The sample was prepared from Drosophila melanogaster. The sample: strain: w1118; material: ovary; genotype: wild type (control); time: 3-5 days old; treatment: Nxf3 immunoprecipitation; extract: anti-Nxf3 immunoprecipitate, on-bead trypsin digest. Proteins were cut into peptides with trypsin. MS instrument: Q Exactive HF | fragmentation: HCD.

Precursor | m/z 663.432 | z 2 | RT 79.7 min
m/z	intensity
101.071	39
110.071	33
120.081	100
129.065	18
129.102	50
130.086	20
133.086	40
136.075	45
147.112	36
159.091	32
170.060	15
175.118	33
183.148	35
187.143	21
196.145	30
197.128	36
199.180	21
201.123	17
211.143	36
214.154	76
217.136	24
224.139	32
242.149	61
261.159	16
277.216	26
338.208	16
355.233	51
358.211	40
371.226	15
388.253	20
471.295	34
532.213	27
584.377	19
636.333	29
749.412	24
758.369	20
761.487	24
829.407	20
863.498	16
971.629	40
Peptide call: QLLPLFLIQLK
Posterior probability: 99%
Mods: none; Formula: C66H112N14O14; Monoisotopic mass: 1324.8482 Da; Explained intensity: 59%; Bonds covered: 5 of 10; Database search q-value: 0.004; Protein's organism: Drosophila melanogaster; Observed mass: 1324.849 Da; Peptide ends: one end was not made by the enzyme; Residues whose order the peaks leave open: Q1-L2, P4-L5, F6-I8, Q9-L10
Labelled peaks:
mz,ion
101.071,a_1
120.081,imm(F)
129.102,y_1-H2O
130.086,y_1-NH3
147.112,y_1
183.148,LP-CO internal
211.143,LP internal
214.154,a_2
224.139,b_2-H2O
242.149,b_2
261.159,LF internal
338.208,b_3-NH3
355.233,b_3
358.211,PLF internal
371.226,y_3-NH3
388.253,y_3
471.295,LPLF internal
584.377,PLFLI internal
761.487,y_6
971.629,y_8